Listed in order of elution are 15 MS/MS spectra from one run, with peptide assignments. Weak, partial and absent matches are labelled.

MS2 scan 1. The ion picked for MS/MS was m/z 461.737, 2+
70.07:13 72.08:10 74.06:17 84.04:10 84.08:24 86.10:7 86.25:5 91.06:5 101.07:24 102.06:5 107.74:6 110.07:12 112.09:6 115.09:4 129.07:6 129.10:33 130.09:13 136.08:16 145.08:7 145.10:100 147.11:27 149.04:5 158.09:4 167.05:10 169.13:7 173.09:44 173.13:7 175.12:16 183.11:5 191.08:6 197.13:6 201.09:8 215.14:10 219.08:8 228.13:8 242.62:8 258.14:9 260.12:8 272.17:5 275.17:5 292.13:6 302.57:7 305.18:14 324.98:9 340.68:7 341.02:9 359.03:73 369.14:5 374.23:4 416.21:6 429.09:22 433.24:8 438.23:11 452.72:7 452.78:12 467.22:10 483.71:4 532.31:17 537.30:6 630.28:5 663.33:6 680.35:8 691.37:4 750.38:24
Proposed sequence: TASMVQSAK (99%)
Chemical formula: C37H67N11O14S
Matched intensity: 48%
Matched peaks:
- imm V, 72.08
- a(1), 74.06
- imm Q-NH3, 84.04
- imm K-NH3, 84.08
- imm Q, 101.07
- y(1)-H2O, 129.10
- y(1)-NH3, 130.09
- a(2), 145.10
- y(1), 147.11
- b(2), 173.09
- y(5)-NH3++, 258.14
- b(3), 260.12
- y(3), 305.18
- y(4)-NH3, 416.21
- y(4), 433.24
- y(5), 532.31
- y(7), 750.38

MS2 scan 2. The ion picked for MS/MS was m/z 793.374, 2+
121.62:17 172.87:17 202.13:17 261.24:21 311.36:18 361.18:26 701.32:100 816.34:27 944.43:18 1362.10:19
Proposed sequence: VGVQEEKDPQDGER (90%)
Chemical formula: C64H104N20O27
Matched intensity: 61%
Matched peaks:
- y(3), 361.18
- y(6), 701.32
- y(7), 816.34
- y(8), 944.43

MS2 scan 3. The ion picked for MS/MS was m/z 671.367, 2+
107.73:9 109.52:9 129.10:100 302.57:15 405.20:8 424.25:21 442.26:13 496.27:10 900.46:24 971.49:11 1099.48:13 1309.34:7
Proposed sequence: ELKAPAVVEKEE (90%)
Chemical formula: C59H100N14O21
Matched intensity: 32%
Matched peaks:
- y(3), 405.20
- b(4)-H2O, 424.25
- b(4), 442.26
- y(8), 900.46
- y(9), 971.49

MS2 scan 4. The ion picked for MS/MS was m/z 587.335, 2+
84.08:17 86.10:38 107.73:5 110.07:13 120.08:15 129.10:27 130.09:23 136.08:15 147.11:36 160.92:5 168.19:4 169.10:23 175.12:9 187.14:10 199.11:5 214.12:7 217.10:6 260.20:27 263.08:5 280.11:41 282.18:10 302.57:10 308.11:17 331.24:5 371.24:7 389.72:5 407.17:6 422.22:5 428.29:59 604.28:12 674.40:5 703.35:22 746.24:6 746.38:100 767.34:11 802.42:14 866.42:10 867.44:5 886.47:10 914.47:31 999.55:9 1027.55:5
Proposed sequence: TIRYPDPAIK (99%)
Chemical formula: C54H88N14O15
Matched intensity: 64%
Matched peaks:
- imm K-NH3, 84.08
- imm L/I, 86.10
- y(1)-H2O, 129.10
- y(1)-NH3, 130.09
- imm Y, 136.08
- y(1), 147.11
- int PA, 169.10
- a(2), 187.14
- y(2), 260.20
- int PAI, 282.18
- y(3), 331.24
- b(3), 371.24
- b(7)++, 422.22
- y(4), 428.29
- b(6), 746.38
- b(8), 914.47
- a(9), 999.55
- b(9), 1027.55

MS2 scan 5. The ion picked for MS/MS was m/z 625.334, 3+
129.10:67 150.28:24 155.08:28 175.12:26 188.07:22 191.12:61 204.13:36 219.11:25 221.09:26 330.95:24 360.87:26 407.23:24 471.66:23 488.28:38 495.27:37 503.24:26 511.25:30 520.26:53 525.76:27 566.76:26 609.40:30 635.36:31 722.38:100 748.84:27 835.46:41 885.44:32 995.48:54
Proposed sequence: EKVREENPGISFGQVGK (90%)
Chemical formula: C81H132N24O27
Matched intensity: 48%
Matched peaks:
- y(1)-H2O, 129.10
- int PG, 155.08
- y(2), 204.13
- y(5), 488.28
- y(10)++, 495.27
- b(9)-H2O++, 511.25
- b(9)++, 520.26
- y(7), 722.38
- y(8), 835.46
- b(7), 885.44

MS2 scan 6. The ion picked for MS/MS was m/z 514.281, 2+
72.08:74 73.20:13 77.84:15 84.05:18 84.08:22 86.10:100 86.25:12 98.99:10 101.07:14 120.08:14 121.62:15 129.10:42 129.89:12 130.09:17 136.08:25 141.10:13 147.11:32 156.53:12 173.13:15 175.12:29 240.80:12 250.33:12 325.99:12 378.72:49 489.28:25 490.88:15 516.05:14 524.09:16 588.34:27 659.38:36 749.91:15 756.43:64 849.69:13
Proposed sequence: GDVPAVNSIR (99%)
Chemical formula: C43H74N14O15
Matched intensity: 50%
Matched peaks:
- imm V, 72.08
- imm L/I, 86.10
- y(1), 175.12
- y(7)++, 378.72
- y(4), 489.28
- y(5), 588.34
- y(6), 659.38
- y(7), 756.43

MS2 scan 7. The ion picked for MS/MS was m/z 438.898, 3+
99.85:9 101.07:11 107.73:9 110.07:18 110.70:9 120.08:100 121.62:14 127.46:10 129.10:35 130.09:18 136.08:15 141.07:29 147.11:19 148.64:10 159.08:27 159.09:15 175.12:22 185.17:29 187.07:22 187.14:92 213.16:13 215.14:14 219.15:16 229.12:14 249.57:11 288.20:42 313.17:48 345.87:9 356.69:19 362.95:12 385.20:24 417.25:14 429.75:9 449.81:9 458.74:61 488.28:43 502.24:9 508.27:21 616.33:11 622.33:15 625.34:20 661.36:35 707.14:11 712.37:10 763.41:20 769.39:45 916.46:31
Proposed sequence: ADLVFGSHAELR (99%)
Chemical formula: C58H91N17O18
Matched intensity: 58%
Matched peaks:
- imm H, 110.07
- imm F, 120.08
- a(2), 159.08
- y(1), 175.12
- int LV-CO, 185.17
- b(2), 187.07
- int LV, 213.16
- int DL, 229.12
- y(2), 288.20
- y(5)++, 313.17
- y(6)++, 356.69
- y(7)++, 385.20
- y(3), 417.25
- y(8)++, 458.74
- y(4), 488.28
- y(9)++, 508.27
- y(11)++, 622.33
- y(5), 625.34
- y(6), 712.37
- y(7), 769.39
- y(8), 916.46

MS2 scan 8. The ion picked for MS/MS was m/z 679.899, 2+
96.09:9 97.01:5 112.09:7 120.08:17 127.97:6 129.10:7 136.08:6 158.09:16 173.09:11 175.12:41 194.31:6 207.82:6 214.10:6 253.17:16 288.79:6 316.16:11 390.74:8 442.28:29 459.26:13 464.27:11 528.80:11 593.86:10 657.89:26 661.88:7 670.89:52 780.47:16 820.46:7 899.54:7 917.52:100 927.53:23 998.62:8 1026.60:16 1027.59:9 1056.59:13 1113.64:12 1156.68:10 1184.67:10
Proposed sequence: ATLRPLQFVSAR (99%)
Chemical formula: C61H103N19O16
Matched intensity: 77%
Matched peaks:
- imm R-NH3, 112.09
- imm F, 120.08
- y(1)-NH3, 158.09
- b(2), 173.09
- y(1), 175.12
- y(3)-NH3, 316.16
- b(7)++, 390.74
- b(4), 442.28
- y(8)++, 459.26
- b(8)++, 464.27
- y(9)-NH3++, 528.80
- y(10)++, 593.86
- prec-H2O++, 670.89
- b(7), 780.47
- y(7), 820.46
- y(8), 917.52
- b(8), 927.53
- b(9), 1026.60
- y(9)-NH3, 1056.59
- b(10), 1113.64
- a(11), 1156.68
- b(11), 1184.67

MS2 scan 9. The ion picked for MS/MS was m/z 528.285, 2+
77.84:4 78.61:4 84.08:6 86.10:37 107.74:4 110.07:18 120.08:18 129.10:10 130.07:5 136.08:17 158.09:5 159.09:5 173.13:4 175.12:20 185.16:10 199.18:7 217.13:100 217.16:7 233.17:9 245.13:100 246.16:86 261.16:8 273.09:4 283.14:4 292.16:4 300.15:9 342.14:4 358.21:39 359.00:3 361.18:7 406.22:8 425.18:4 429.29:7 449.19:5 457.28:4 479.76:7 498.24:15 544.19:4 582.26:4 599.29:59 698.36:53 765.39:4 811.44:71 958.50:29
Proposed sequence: FAHVGSVPNK (75%)
Matched peaks:
- imm K-NH3, 84.08
- imm H, 110.07
- imm F, 120.08
- y(1)-H2O, 129.10
- y(2), 261.16
- y(6)-H2O++, 292.16
- b(6)++, 300.15
- y(3), 358.21
- y(4), 457.28
- b(6), 599.29
- b(7), 698.36

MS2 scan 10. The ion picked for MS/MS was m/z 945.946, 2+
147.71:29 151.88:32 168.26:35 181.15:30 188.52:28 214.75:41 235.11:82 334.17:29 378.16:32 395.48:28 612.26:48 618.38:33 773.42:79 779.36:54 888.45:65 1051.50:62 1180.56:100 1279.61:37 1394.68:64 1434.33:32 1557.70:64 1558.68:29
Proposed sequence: YAVYDVEYDLGGGEGKR (99%)
Chemical formula: C84H123N21O29
Matched intensity: 69%
Matched peaks:
- b(2), 235.11
- b(3), 334.17
- int VYD, 378.16
- b(5), 612.26
- y(8), 773.42
- y(14)++, 779.36
- y(9), 888.45
- y(10), 1051.50
- y(11), 1180.56
- y(12), 1279.61
- y(13), 1394.68
- y(14), 1557.70

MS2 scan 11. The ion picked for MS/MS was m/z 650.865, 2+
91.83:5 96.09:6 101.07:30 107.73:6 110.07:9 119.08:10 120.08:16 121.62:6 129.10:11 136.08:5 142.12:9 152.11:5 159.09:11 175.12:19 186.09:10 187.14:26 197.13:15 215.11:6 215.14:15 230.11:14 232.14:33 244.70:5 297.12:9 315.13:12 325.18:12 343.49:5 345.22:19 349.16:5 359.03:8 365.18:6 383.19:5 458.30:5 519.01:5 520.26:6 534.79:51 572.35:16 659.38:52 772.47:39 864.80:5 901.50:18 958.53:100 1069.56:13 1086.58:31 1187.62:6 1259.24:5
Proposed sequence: LTQGELSNLIGR (99%)
Chemical formula: C55H97N17O19
Matched intensity: 79%
Matched peaks:
- imm Q, 101.07
- y(1), 175.12
- int QG, 186.09
- a(2), 187.14
- b(2)-H2O, 197.13
- y(2)-NH3, 215.11
- b(2), 215.14
- int TQ, 230.11
- y(2), 232.14
- int QGE-H2O, 297.12
- int QGE, 315.13
- b(3)-H2O, 325.18
- y(3), 345.22
- b(4)-NH3, 383.19
- y(4), 458.30
- y(10)-H2O++, 534.79
- y(5), 572.35
- y(6), 659.38
- y(7), 772.47
- y(8), 901.50
- y(9), 958.53
- y(10)-NH3, 1069.56
- y(10), 1086.58
- y(11), 1187.62

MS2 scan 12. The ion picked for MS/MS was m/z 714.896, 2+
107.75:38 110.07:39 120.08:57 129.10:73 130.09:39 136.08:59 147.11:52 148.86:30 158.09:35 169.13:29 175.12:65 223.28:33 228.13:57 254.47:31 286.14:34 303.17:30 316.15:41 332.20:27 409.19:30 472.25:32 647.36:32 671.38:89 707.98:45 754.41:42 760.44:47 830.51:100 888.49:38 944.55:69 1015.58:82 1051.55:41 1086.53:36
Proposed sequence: ADVQANPVFQLVK (90%)
Chemical formula: C65H105N17O19
Matched intensity: 37%
Matched peaks:
- imm F, 120.08
- y(1)-H2O, 129.10
- y(1)-NH3, 130.09
- y(1), 147.11
- b(3), 286.14
- int PVFQ, 472.25
- y(7), 830.51
- y(8), 944.55
- y(9), 1015.58

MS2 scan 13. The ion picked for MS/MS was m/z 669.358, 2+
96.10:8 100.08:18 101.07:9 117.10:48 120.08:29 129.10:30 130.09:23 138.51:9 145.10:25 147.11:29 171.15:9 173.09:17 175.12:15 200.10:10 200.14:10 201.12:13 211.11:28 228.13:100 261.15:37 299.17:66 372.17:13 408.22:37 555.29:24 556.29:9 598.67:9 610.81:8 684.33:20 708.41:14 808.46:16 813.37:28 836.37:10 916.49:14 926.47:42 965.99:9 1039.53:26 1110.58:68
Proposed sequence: VQALLEEFFGGK (99%)
Chemical formula: C63H96N14O18
Matched intensity: 72%
Matched peaks:
- imm Q, 101.07
- imm F, 120.08
- y(1)-H2O, 129.10
- y(1)-NH3, 130.09
- y(1), 147.11
- int QA, 200.10
- a(2), 200.14
- b(2)-NH3, 211.11
- b(2), 228.13
- y(3), 261.15
- b(3), 299.17
- int LEE, 372.17
- y(4), 408.22
- y(5), 555.29
- y(11)-H2O++, 610.81
- y(6), 684.33
- y(7), 813.37
- y(8), 926.47
- y(9), 1039.53
- y(10), 1110.58

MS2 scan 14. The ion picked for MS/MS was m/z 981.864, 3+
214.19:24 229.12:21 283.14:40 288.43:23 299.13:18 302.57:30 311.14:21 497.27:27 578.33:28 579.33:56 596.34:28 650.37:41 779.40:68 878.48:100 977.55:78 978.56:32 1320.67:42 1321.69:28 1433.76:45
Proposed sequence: TIPNALTVTLNDGTVLDEVVVEAPLGHR (90%)
Chemical formula: C129H215N35O43
Matched intensity: 67%
Matched peaks:
- int LD, 229.12
- int PNA, 283.14
- b(5), 497.27
- y(5), 579.33
- int PNALTV, 596.34
- y(6), 650.37
- y(7), 779.40
- y(8), 878.48
- y(9), 977.55
- y(13), 1433.76

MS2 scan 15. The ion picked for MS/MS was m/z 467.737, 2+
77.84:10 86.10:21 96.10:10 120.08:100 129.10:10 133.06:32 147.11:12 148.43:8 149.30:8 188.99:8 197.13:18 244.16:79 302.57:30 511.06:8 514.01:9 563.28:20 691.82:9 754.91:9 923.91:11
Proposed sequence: [Gln->pyro-Glu]-QLFGFDPK (90%)
Chemical formula: C46H63N9O12
Matched intensity: 63%
Matched peaks:
- imm L/I, 86.10
- imm F, 120.08
- y(1)-H2O, 129.10
- y(1), 147.11
- a(2), 197.13
- y(2), 244.16
- y(5), 563.28

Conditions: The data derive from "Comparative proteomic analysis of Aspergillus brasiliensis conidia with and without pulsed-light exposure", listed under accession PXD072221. Organism of origin: Aspergillus brasiliensis CBS 101740. Sample conditions: strain: CBS 101740; material: conidia; treatment: pulsed light; dose: 1.24 J/cm2. Digested with trypsin. The mass spectrometer was Q Exactive HF.